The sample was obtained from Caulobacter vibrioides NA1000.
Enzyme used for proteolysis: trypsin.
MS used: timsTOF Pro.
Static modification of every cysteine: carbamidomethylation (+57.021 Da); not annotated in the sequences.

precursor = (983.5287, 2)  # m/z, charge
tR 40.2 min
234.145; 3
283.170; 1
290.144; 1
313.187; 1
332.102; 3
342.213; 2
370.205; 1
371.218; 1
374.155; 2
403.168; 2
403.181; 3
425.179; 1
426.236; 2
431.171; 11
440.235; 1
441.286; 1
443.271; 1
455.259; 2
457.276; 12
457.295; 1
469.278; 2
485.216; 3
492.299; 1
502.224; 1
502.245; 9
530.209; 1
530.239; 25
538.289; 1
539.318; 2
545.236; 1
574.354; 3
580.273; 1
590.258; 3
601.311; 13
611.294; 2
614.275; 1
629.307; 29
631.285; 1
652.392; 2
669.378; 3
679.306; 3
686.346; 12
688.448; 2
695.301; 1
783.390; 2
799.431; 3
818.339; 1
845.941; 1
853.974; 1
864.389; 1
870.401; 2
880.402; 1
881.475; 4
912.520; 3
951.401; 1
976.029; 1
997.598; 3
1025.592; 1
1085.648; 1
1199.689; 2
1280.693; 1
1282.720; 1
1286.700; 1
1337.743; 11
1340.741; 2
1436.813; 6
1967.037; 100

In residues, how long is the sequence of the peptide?
Its length is 22 residues.

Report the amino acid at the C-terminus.
Lysine (K).

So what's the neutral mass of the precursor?
Take the m/z, subtract 1.00728, multiply what remains by 2, and you get 1965.043 Da.

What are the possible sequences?
VCGGGVVPGSALLIGGDPGVGK
Probability: 99%

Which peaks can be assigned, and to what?
313.187 int. GGVV; 332.102 int. CGGG; 342.213 y4-H2O; 374.155 b4; 426.236 int. PGSAL; 431.171 b5; 457.276 y5; 502.245 a6; 530.239 b6; 539.318 int. PGSALL; 601.311 a7; 611.294 b7-H2O; 629.307 b7; 669.378 y15(2+); 686.346 y8; 783.390 b9; 799.431 y9; 853.974 y20(2+); 870.401 b10; 912.520 y10; 1025.592 y11; 1280.693 b14; 1337.743 b15; 1436.813 y16

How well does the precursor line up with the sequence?
By calculation the m/z is 983.5249, which means an error of +3.8 ppm.

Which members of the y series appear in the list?
y5, y8, y9, y10, y11, y15, y16 and y20.